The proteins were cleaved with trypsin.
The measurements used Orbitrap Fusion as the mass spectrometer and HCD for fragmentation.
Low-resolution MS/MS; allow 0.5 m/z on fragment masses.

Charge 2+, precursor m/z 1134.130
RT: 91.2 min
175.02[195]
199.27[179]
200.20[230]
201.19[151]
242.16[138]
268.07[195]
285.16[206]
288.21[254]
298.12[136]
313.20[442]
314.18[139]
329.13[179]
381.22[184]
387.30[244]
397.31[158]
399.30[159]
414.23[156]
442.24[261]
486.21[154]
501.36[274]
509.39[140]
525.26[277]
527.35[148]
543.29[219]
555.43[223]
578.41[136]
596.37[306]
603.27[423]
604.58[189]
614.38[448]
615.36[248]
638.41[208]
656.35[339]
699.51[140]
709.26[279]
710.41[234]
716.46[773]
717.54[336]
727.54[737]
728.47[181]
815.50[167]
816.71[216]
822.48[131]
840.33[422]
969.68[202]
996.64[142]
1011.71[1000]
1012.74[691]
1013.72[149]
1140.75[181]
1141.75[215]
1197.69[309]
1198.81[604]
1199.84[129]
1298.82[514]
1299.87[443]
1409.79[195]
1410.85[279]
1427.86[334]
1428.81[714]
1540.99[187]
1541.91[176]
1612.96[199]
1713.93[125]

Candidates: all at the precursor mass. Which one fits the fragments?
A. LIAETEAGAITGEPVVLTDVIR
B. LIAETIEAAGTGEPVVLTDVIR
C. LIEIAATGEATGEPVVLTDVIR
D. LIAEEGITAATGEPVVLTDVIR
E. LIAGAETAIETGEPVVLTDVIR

Candidate E: LIAGAETAIETGEPVVLTDVIR.

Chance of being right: 99%
Ion assignments: 175.02 [y1], 199.27 [a2], 288.21 [y2], 298.12 [b3], 387.30 [y3], 527.35 [a6], 555.43 [b6], 603.27 [y5], 638.41 [b7-H2O], 656.35 [b7], 699.51 [a8 or y6-NH3], 709.26 [b8-H2O], 716.46 [y6], 717.54 [y6 iso1], 727.54 [b8], 728.47 [b8 iso1], 815.50 [y7], 822.48 [b9-H2O], 840.33 [b9], 969.68 [b10], 1011.71 [y9], 1012.74 [y9 iso1], 1140.75 [y10], 1197.69 [y11], 1298.82 [y12], 1299.87 [y12 iso1], 1409.79 [y13-H2O], 1410.85 [y13-NH3], 1427.86 [y13], 1540.99 [y14], 1541.91 [y14 iso1]